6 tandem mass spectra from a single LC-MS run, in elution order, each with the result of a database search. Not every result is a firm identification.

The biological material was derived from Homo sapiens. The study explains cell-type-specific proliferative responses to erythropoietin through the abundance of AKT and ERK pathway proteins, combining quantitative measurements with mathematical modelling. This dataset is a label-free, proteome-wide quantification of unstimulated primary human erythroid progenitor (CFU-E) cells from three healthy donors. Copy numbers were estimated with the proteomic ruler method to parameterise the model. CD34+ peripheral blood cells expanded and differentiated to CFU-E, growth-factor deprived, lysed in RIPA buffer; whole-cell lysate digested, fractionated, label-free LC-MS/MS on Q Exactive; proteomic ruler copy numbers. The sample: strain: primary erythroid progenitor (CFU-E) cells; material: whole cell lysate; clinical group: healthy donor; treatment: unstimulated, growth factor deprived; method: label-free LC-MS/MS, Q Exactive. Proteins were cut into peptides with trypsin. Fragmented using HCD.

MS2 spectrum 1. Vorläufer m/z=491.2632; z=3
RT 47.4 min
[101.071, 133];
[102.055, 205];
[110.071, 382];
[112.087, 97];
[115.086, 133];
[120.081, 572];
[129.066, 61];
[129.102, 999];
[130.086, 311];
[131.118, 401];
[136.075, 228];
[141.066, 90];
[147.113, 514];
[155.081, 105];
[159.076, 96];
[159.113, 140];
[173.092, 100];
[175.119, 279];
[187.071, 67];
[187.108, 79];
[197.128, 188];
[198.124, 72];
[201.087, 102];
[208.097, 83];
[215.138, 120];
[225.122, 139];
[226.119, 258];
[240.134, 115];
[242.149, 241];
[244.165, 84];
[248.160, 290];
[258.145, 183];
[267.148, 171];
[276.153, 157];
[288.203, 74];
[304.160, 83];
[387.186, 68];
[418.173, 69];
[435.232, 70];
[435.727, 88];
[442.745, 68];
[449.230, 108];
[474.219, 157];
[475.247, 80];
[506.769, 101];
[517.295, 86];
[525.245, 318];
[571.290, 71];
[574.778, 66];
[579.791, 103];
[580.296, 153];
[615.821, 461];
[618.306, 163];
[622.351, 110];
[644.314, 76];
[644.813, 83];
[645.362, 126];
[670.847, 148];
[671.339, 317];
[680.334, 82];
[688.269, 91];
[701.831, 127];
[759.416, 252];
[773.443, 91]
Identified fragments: 129.102 is y1-H2O, 147.113 is y1, 615.821 is y10^2, 671.339 is y11-NH3^2, 130.086 is y1-NH3, 242.149 is b2, 102.055 is imm. E, 258.145 is y2-H2O, 276.153 is y2, 580.296 is y9^2, 670.847 is y11-H2O^2, 225.122 is b2-NH3, 101.071 is imm. Q, 645.362 is y5, 506.769 is y8-H2O^2, 773.443 is y6, 517.295 is y4, 571.290 is y9-H2O^2, 387.186 is y3-NH3, 442.745 is y7-NH3^2
What it could be:
#1 LQAEEQKQLQEK - confident, 99%
Chemical formula: C62H106N18O23; Theoretical neutral mass: 1470.7678 Da; Precursor mass error: -0.0 ppm; Intensity explained: 41%; Protein: A-kinase anchor protein 17A (AKAP17A, Q02040); Order not shown by the fragments: L1-Q2, E4-Q6, L9-Q10

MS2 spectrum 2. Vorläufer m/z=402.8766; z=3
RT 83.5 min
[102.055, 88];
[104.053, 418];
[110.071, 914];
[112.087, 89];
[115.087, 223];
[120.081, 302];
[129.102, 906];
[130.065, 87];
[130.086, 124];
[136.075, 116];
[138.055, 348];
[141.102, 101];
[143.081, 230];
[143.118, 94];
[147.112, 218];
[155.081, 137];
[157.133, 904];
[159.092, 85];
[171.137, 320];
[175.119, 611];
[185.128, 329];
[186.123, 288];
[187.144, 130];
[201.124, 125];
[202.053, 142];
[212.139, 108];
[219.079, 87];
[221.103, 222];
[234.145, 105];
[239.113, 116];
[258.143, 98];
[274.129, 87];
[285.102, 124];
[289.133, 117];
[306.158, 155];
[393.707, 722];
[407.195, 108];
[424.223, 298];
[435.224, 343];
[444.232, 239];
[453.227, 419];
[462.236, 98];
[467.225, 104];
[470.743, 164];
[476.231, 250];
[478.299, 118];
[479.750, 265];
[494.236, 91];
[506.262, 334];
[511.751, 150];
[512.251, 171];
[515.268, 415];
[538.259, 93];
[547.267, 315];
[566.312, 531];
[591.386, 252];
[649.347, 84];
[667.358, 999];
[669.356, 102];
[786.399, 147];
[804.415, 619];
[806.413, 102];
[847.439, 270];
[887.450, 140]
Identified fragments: 667.358 is y5, 110.071 is imm. H, 157.133 is a2, 393.707 is y6-H2O^2, 804.415 is y6, 175.119 is y1, 566.312 is y4, 453.227 is y3, 104.053 is imm. M, 515.268 is y9-CH4SO^2, 185.128 is b2, 547.267 is y9^2, 120.081 is imm. F, 479.750 is y8-CH4SO^2, 476.231 is y7^2, 444.232 is y7-CH4SO^2, 143.081 is int AA, 115.087 is int AA-CO, 221.103 is int HT-H2O, 512.251 is y8^2 isotope, 306.158 is y2, 511.751 is y8^2, 786.399 is y6-H2O, 887.450 is y7-CH4SO, 285.102 is int M(ox)H, 289.133 is y2-NH3, 239.113 is int HT, 467.225 is y7-H2O^2, 538.259 is y9-H2O^2, 112.087 is imm. R-NH3, 219.079 is int AM(ox), 649.347 is y5-H2O
What it could be:
#1 LAAM(ox)HTLFMR - confident, 99%
Chemical formula: C53H87N15O13S2; Theoretical neutral mass: 1205.6049 Da; Precursor mass error: +2.5 ppm; Intensity explained: 64%; Protein: Eosinophil peroxidase (EPX, P11678); Order not shown by the fragments: none

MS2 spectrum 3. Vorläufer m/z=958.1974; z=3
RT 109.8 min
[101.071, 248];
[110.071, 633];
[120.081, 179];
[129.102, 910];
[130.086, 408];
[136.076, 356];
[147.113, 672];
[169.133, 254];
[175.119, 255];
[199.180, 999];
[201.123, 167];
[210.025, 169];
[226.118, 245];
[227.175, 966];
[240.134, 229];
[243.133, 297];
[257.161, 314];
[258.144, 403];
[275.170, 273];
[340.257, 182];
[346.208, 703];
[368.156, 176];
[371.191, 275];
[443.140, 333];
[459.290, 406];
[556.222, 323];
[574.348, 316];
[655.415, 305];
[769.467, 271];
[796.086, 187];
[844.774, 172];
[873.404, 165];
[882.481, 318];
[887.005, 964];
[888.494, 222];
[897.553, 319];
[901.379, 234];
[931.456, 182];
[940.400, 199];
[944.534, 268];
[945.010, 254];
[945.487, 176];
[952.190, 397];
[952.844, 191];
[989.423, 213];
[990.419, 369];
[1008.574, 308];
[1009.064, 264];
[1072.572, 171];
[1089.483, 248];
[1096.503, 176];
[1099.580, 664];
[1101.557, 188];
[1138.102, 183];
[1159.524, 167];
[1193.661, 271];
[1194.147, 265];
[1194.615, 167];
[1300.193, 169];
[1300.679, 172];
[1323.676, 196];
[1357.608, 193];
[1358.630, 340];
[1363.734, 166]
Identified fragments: 199.180 is a2, 227.175 is b2, 887.005 is y16^2, 129.102 is y1-H2O, 346.208 is y3, 147.113 is y1, 1099.580 is b9, 110.071 is imm. H, 130.086 is y1-NH3, 459.290 is y4, 258.144 is y2-NH3, 952.190 is precursor-NH3^3, 897.553 is y8, 574.348 is y10^2, 257.161 is y2-H2O, 1008.574 is y18^2, 655.415 is y6, 243.133 is int LE, 371.191 is int LEQ, 275.170 is y2, 769.467 is y7, 944.534 is y17^2, 101.071 is imm. Q, 226.118 is int PQ, 1138.102 is y20^2, 340.257 is b3, 844.774 is y22^3, 201.123 is int LS
What it could be:
#1 LILEQMQKDPQALSEHLKNPVIAQK isolated at M+1 - probable, 90%
Chemical formula: C127H215N35O38S; Theoretical neutral mass: 2870.5688 Da; Intensity explained: 60%; Protein: Stress-induced-phosphoprotein 1 (STIP1, P31948); Order not shown by the fragments: E4-Q5, M6-Q7, P10-E15, H16-L17, P20-V21

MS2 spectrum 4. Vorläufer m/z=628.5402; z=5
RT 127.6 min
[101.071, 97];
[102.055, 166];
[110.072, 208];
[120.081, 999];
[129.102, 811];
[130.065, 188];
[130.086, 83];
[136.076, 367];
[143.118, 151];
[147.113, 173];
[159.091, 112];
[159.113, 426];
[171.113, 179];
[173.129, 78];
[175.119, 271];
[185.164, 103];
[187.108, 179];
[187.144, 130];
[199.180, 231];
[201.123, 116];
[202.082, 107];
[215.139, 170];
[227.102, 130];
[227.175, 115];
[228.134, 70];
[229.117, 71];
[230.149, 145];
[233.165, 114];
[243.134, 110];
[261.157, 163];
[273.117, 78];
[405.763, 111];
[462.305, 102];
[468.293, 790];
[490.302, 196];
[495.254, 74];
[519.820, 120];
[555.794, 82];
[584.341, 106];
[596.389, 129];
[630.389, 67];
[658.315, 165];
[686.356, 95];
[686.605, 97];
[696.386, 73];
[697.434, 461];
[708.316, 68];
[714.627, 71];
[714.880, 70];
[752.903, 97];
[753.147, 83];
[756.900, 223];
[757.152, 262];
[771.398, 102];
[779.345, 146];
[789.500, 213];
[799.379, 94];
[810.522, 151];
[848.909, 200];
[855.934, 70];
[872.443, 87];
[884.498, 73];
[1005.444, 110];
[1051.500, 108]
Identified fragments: 120.081 is imm. F, 468.293 is y4, 697.434 is y6, 175.119 is y1, 110.072 is imm. H, 171.113 is b2, 102.055 is imm. E, 143.118 is a2, 810.522 is y7, 596.389 is y5, 519.820 is y9^2, 405.763 is y7^2, 584.341 is y10^2, 462.305 is y8^2, 101.071 is imm. Q, 872.443 is y15^2
What it could be:
#1 IGILHENFQTLKAEDNFEDIITKPPVR isolated at M+1 - probable, 85%
Chemical formula: C142H225N37O43; Theoretical neutral mass: 3136.6557 Da; Intensity explained: 37%; Protein: Cytoplasmic dynein 1 light intermediate chain 1 (DYNC1LI1, Q9Y6G9); Order not shown by the fragments: I1-G2, I3-K12, A13-F17, P24-V26

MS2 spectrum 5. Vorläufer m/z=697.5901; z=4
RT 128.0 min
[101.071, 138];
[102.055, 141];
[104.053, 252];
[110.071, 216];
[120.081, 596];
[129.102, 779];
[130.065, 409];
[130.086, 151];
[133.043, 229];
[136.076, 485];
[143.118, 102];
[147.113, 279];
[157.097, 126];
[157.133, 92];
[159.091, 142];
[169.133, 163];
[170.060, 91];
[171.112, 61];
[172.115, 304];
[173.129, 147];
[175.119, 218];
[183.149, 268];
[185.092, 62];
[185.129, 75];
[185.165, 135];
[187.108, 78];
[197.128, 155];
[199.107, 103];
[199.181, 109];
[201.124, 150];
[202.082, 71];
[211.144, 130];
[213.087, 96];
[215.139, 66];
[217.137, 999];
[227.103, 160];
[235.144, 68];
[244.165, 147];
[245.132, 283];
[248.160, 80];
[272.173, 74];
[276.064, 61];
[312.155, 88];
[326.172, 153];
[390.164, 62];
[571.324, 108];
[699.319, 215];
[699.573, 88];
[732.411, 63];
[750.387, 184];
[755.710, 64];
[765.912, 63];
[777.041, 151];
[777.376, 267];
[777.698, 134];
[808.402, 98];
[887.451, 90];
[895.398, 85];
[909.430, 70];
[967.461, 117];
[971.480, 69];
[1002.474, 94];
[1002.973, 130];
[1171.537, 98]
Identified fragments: 217.137 is a2, 129.102 is y1-H2O, 120.081 is imm. F, 245.132 is b2, 147.113 is y1, 777.376 is y19^3 isotope, 104.053 is imm. M, 110.071 is imm. H, 326.172 is int PVE, 777.041 is y19^3, 130.086 is y1-NH3, 159.091 is imm. W, 102.055 is imm. E, 101.071 is imm. Q, 1002.973 is y16^2 isotope, 1002.474 is y16^2, 312.155 is int VDP, 248.160 is y2, 732.411 is y6
What it could be:
#1 MIVDPVEPHGEM(ox)KFQWDLNAWTK - probable, 90%
Chemical formula: C127H187N31O36S2; Theoretical neutral mass: 2786.3196 Da; Precursor mass error: +4.2 ppm; Intensity explained: 46%; Protein: Transcription intermediary factor 1-beta (TRIM28, Q13263); Order not shown by the fragments: M1-I2, V3-D4, P5-E7, P8-D17, L18-W21

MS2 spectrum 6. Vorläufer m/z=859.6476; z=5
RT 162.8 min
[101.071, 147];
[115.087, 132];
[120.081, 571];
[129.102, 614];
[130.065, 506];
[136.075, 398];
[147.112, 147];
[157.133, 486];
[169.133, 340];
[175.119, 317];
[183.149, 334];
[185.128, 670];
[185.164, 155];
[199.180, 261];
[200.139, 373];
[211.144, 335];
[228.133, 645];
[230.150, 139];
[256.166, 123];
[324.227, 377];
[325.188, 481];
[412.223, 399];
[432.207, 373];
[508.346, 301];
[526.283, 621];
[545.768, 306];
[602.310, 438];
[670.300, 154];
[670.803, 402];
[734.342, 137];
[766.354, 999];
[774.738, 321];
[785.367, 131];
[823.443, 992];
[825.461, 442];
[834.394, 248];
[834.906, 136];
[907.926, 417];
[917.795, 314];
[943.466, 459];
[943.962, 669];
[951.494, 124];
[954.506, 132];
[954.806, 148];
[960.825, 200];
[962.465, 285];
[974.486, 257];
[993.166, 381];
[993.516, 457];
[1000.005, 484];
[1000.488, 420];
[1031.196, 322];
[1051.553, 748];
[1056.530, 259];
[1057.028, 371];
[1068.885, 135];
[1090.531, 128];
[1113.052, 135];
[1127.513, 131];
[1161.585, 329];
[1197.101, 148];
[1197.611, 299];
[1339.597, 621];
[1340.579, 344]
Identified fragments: 766.354 is b7, 823.443 is y7, 1051.553 is y9, 526.283 is y9^2, 120.081 is imm. F, 325.188 is int PVQ, 993.516 is y26^3, 602.310 is b11^2, 412.223 is y7^2, 432.207 is b8^2, 1161.585 is y10-H2O, 1031.196 is y27^3, 175.119 is y1, 917.795 is y24^3, 545.768 is b10^2, 962.465 is b9, 974.486 is y17^2, 101.071 is imm. Q, 1068.885 is y28^3, 1090.531 is b10
What it could be:
#1 KPC(cam)PDPAPVQLIVQFLEQASKPSVNEQNQVQ(deam)PPPDNKR - unlikely, 25%
#2 KPC(cam)PDPAPVQLIVQFLEQASKPSVNEQNQVQPPPDNKR isolated at M+1 - unlikely, 15%
#3 KPC(cam)PDPAPVQLIVQFLEQASKPSVNEQN(deam)QVQPPPDNKR - unlikely, 15%
#4 KPC(cam)PDPAPVQLIVQFLEQASKPSVN(deam)EQNQVQPPPDNKR - unlikely, 10%